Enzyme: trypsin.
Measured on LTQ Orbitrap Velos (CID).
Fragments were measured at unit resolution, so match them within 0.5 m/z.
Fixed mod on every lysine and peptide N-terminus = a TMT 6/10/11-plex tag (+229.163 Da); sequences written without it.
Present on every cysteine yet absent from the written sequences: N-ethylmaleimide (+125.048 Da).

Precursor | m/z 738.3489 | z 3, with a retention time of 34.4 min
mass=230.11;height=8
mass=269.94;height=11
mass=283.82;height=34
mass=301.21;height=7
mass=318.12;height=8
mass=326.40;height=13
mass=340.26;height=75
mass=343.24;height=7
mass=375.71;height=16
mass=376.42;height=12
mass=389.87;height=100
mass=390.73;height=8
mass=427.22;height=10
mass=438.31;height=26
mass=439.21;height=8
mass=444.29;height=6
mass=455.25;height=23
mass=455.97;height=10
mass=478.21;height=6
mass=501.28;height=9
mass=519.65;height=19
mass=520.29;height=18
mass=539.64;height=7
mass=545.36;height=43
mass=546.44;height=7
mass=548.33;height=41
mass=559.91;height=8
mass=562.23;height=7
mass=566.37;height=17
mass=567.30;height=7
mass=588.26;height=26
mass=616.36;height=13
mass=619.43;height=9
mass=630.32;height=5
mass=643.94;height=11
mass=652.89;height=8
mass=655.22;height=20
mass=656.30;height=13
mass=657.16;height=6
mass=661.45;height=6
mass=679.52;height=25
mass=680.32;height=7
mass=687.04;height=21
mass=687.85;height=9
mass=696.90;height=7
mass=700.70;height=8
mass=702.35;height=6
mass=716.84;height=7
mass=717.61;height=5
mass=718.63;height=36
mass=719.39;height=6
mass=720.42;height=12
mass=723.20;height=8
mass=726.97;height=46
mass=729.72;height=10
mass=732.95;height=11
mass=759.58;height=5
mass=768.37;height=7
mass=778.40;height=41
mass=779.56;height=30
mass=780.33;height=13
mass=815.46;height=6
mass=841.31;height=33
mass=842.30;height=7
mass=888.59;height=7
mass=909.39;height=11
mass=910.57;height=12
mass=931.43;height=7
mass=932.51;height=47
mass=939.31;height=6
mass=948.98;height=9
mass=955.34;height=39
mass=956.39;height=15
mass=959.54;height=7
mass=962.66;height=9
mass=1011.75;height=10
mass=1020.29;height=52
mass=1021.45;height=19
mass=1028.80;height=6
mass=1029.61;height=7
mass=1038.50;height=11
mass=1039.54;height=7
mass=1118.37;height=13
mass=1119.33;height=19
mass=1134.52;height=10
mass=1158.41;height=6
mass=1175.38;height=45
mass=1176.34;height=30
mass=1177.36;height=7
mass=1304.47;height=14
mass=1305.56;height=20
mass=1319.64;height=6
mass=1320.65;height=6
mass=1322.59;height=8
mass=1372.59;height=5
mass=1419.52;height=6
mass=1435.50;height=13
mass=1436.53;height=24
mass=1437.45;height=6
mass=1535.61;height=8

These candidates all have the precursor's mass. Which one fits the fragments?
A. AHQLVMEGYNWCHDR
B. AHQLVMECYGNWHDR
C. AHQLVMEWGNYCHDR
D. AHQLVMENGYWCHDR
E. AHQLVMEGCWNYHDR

(A)
Count of matched b and y ions: 33 for A, 23 for B, 25 for C, 27 for D and 25 for E.

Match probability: 99%
Fragment assignments: 427.22 is y3, 655.22 is y4, 841.31 is y5, 955.34 is y6, 478.21 is y6(2+), 1118.37 is y7, 559.91 is y7(2+), 1175.38 is y8, 588.26 is y8(2+), 1304.47 is y9, 652.89 is y9(2+), 1435.50 is y10, 718.63 is y10(2+), 888.59 is y13(2+), 301.21 is b1, 438.31 is b2, 566.37 is b3, 283.82 is b3(2+), 679.52 is b4, 340.26 is b4(2+), 778.40 is b5, 389.87 is b5(2+), 909.39 is b6, 455.25 is b6(2+), 1038.50 is b7, 519.65 is b7(2+), 548.33 is b8(2+), 630.32 is b9(2+), 1372.59 is b10, 687.04 is b10(2+), 962.66 is b13(2+), 1020.29 is b14(2+), 1158.41 is y8-NH3, 643.94 is y9-H2O(2+), 815.46 is y12-H2O(2+), 661.45 is b4-H2O, 439.21 is b2 isotope, 567.30 is b3 isotope, 680.32 is b4 isotope, 842.30 is y5 isotope, 956.39 is y6 isotope, 1039.54 is b7 isotope, 1176.34 is y8 isotope